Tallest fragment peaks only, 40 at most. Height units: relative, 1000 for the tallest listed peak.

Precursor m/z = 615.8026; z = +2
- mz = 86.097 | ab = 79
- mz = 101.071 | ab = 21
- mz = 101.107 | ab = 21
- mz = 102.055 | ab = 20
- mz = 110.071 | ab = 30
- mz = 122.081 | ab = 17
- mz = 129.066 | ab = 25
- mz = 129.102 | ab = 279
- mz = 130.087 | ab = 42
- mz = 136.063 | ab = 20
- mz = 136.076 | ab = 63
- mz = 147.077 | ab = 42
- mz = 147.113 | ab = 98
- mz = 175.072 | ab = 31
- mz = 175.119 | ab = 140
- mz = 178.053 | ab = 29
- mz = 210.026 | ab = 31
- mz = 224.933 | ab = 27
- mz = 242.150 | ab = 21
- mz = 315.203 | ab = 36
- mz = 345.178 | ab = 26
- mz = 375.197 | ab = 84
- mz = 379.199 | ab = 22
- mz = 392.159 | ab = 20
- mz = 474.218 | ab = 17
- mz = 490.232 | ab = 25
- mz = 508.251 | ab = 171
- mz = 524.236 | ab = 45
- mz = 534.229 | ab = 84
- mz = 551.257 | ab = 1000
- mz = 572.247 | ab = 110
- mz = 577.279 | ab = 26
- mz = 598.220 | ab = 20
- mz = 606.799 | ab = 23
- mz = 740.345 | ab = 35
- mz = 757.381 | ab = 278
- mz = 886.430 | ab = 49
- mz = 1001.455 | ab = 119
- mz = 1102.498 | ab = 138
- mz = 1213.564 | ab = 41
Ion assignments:
a(1)+	101.107
imm E	102.055
y(1)+	175.119
b(3)+	345.178
y(3)+	375.197
y(7)++	379.199
b(4)+	474.218
y(4)+	490.232
p-H2O++	606.799
y(7)-NH3+	740.345
y(7)+	757.381
y(8)+	886.430
y(9)+	1001.455
y(10)+	1102.498
Leading candidate: KTDEPVADAER, probability 99%
Modified residues: none; Precursor mass error: +1.5 ppm; Explained intensity: 29%; Protein: H/ACA ribonucleoprotein complex non-core subunit NAF1 (NAF1, P53919); Species: Saccharomyces cerevisiae; Precursor neutral mass: 1229.591 Da; Residues the ladder does not order: P5-A7, A9-E10

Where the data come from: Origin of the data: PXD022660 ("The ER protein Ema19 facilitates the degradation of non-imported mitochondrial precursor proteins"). Species in the dataset: Chlamydomonas reinhardtii and Saccharomyces cerevisiae. The sample: material: cell lysate; medium: full medium with 2% glucose; extract: GFP-Trap co-immunoprecipitation, on-bead tryptic digest. The enzyme used for digestion was trypsin. The instrument used was Q Exactive HF. Fragments with a clear isotope pattern were recalculated as singly charged ions.